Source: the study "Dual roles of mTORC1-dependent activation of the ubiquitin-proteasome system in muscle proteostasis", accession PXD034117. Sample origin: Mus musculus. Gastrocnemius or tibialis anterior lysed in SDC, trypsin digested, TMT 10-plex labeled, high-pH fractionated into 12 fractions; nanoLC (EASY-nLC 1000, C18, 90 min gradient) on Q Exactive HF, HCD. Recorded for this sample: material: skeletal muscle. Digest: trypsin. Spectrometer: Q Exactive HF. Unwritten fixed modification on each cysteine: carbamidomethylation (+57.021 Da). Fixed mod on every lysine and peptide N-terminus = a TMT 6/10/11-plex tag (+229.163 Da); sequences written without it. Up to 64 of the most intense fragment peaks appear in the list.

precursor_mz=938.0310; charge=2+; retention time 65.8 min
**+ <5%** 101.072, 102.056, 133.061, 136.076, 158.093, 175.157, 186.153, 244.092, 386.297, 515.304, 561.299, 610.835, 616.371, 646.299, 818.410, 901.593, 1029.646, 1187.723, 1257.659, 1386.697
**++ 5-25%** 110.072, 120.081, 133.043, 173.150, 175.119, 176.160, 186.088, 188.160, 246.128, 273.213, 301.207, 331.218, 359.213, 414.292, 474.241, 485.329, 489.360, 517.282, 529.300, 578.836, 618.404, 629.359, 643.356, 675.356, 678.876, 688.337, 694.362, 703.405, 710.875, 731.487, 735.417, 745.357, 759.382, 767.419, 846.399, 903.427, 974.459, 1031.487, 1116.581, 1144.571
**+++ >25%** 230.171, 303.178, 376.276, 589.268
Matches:
1. EDDVGTGAGLLEIK (99%)
Mods: only the fixed ones; Molecular formula: C76[13C]8H141N17[15N]2O28; Backbone bonds with an ion: 13 of 13; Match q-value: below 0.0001; From protein: T-complex protein 1 subunit gamma (Cct3, P80318); Location: 340-353
Assigned peaks: whole tag = 230.171; b3+ = 589.268; y1+ = 376.276; y2+ = 489.360; b2+ = 474.241; b9+ = 1031.487; y3+ = 618.404; b1+ = 359.213; b4+ = 688.337; a1+ = 331.218; y4+ = 731.487; b5+ = 745.357; b10+ = 1144.571; a10+ = 1116.581; b7+ = 903.427; b6+ = 846.399; b8+ = 974.459; internal GAG = 186.088; y6+ = 901.593; b12+ = 1386.697; y10+ = 1187.723; imm(E) = 102.056; a6+ = 818.410; b11+ = 1257.659; y8+ = 1029.646